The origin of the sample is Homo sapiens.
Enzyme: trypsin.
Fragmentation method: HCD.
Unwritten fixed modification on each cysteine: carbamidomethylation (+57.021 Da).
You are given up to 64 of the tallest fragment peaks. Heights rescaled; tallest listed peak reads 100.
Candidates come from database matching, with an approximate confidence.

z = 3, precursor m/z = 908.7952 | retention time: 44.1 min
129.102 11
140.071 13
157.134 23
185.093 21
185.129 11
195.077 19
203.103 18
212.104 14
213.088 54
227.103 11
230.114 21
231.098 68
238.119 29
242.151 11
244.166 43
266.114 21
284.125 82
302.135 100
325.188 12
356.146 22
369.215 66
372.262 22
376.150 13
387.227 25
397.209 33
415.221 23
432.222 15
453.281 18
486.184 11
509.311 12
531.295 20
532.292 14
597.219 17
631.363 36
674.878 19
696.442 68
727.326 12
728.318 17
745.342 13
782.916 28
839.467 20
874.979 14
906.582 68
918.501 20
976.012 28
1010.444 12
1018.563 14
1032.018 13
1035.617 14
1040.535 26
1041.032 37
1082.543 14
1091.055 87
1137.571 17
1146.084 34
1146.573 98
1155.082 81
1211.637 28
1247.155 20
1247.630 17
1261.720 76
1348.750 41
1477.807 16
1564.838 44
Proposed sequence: ETAIQTEDSAISESPEEPLPNLKPK at M+1 (90%)
Molecular formula: C117H191N29O45
Explained intensity: 82%
Backbone bonds with an ion: 18 of 24
Protein match: Cordon-bleu protein-like 1 (COBLL1, Q53SF7)
Position in protein: 775-799
Protein's organism: Homo sapiens
Measured neutral mass: 2723.364 Da (M+1 peak)
Peak assignments: 129.102 = y1-H2O, 157.134 = internal AI-CO, 185.093 = internal SP, 185.129 = internal AI, 203.103 = a2, 212.104 = internal PN, 213.088 = b2-H2O, 227.103 = internal PE, 230.114 = internal QT, 231.098 = b2, 242.151 = internal IQ, 244.166 = y2, 284.125 = b3-H2O, 302.135 = b3, 325.188 = internal LPN, 356.146 = internal PEE, 372.262 = y3, 387.227 = a4, 397.209 = b4-H2O, 415.221 = b4, 453.281 = internal PNLK, 509.311 = y9-H2O(2+), 631.363 = y11(2+), 674.878 = y12(2+), 696.442 = y6, 782.916 = y14(2+), 839.467 = y15(2+), 874.979 = y16(2+), 906.582 = y8, 918.501 = y17(2+), 976.012 = y18(2+), 1032.018 = y19-NH3(2+), 1035.617 = y9, 1040.535 = y19(2+), 1041.032 = y19(2+) isotope, 1082.543 = y20-NH3(2+), 1091.055 = y20(2+), 1146.084 = y21-H2O(2+), 1146.573 = y21-NH3(2+), 1155.082 = y21(2+), 1211.637 = y22(2+), 1247.155 = y23(2+), 1261.720 = y11, 1348.750 = y12, 1477.807 = y13, 1564.838 = y14